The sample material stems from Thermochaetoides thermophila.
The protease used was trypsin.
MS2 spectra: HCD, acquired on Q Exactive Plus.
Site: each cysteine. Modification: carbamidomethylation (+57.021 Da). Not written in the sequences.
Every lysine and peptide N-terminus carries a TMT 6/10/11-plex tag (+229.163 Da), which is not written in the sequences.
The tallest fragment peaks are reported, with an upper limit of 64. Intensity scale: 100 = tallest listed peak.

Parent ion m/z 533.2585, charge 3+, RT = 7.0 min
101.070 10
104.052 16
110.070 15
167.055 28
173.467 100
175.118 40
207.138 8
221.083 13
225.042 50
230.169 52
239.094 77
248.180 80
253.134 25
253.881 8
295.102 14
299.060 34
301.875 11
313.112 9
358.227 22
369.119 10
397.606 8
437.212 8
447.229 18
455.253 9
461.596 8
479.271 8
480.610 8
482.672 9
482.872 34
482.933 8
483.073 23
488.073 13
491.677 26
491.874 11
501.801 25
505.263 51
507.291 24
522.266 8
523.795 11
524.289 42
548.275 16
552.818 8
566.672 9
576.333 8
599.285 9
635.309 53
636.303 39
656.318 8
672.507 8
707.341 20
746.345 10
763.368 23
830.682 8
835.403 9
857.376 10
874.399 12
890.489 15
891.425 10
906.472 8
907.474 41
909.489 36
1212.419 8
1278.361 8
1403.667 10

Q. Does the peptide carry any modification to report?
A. Yes, it is modified: oxidation on M2.

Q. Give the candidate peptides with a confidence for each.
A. QM(+15.99)MAQQSTGSGAR (confidence 0.99)

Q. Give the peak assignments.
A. y1 (175.118), y5 (447.229), y6 (548.275), y7 (635.309), y8 (763.368), y9 (891.425), b1 (358.227), b2 (505.263), b3 (636.303), b4 (707.341), b5 (835.403), y8-NH3 (746.345), y9-NH3 (874.399), y9-H2O++ (437.212), imm. Q (101.070), imm. M (104.052), whole tag (230.169)

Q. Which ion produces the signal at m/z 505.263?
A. The peak at m/z 505.263 belongs to b2, i.e. the first 2 residues (QM), charge 1+.